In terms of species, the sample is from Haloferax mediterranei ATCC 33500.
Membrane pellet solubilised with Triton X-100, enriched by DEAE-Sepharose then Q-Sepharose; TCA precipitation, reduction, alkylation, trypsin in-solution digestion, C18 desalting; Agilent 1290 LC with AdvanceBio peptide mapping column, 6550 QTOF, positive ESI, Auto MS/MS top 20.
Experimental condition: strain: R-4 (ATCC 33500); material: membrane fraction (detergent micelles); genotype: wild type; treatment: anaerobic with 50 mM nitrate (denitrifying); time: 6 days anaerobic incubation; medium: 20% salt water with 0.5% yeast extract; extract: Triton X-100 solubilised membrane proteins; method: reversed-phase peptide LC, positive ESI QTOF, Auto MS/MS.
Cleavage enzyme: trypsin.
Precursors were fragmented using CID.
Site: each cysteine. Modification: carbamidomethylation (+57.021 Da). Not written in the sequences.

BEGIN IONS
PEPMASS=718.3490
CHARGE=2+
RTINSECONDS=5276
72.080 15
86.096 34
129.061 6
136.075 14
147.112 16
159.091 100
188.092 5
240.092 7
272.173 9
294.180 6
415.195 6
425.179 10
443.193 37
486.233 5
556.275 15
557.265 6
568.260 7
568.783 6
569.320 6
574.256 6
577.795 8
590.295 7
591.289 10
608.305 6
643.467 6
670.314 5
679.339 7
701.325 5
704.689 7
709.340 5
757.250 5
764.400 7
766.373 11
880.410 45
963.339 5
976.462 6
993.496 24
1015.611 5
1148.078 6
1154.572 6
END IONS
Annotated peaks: {"L/I immonium": 86.096, "y1+": 147.112, "W immonium": 159.091, "y2+": 294.180, "a3+": 415.195, "b3-H2O+": 425.179, "b3+": 443.193, "b4+": 556.275, "y10++": 590.295, "y5+": 608.305, "b5+": 670.314, "y6+": 679.339, "p-H2O++": 709.340, "y7+": 766.373, "y8+": 880.410, "y9-NH3+": 976.462, "y9+": 993.496}
Proposed peptide: [+27.9949]-DIWLNSANEAFK (85%)
Elemental formula: C65H94N16O21; Error: +3.8 ppm; Share of listed intensity explained: 67%; Bonds covered: 8 of 11; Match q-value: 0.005; Order not shown by the fragments: D1-I2, N8-A10